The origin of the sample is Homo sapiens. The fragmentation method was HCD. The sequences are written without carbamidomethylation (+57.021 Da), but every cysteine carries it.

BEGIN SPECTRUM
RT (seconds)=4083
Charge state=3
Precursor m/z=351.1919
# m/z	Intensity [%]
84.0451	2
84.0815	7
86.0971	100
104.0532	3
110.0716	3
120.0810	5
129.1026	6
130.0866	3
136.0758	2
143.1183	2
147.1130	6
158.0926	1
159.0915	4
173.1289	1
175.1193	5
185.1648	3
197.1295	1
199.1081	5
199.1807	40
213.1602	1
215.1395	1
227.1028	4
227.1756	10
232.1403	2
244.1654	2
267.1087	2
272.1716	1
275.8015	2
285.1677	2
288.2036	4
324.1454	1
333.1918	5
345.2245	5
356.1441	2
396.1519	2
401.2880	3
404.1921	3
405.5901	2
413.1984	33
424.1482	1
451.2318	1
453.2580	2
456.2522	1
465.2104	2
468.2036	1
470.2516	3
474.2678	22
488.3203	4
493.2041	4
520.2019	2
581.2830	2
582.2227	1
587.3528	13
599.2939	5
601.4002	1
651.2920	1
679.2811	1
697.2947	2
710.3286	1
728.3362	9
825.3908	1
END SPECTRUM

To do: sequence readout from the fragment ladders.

Taking the precursor at m/z 351.1919 with its charge of 3+, we get a neutral mass of 1050.554 Da.

Starting from water plus a proton (19.018), the y series reads from the C-terminus:
y1 147.1130: +128.0952 = K
y2 333.1918: +186.0788 = W
y3 470.2516: +137.0598 = H
y4 599.2939: +129.0423 = E
y5 728.3362: +129.0423 = E
y6 825.3908: +97.0546 = P
Interval from the last y ion to the full peptide (MH+): 226.17 = perhaps L/I + L/I

These singly charged ions give only part of the sequence: <gap 226.17>PEEHWK.

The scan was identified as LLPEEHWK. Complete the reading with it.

Gap 226.17 -> LL (226.168)
The whole peptide comes to 1050.550 Da, against 1050.554 measured.

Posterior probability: 99%
Annotation: 147.1130 is y1 | 333.1918 is y2 | 470.2516 is y3 | 599.2939 is y4 | 728.3362 is y5 | 825.3908 is y6 | 413.1984 is y6^2 | 275.8015 is y6^3 | 227.1756 is b2 | 129.1026 is y1-H2O | 130.0866 is y1-NH3 | 581.2830 is y4-H2O | 710.3286 is y5-H2O | 404.1921 is y6-H2O^2 | 199.1807 is a2 | 199.1081 is PE-CO internal | 227.1028 is PE internal | 267.1087 is EH internal | 324.1454 is HW internal | 356.1441 is PEE internal | 396.1519 is EEH internal | 493.2041 is PEEH internal | 679.2811 is PEEHW internal | 84.0451 is immonium E-H2O | 84.0815 is immonium K-NH3 | 86.0971 is immonium L/I | 110.0716 is immonium H | 159.0915 is immonium W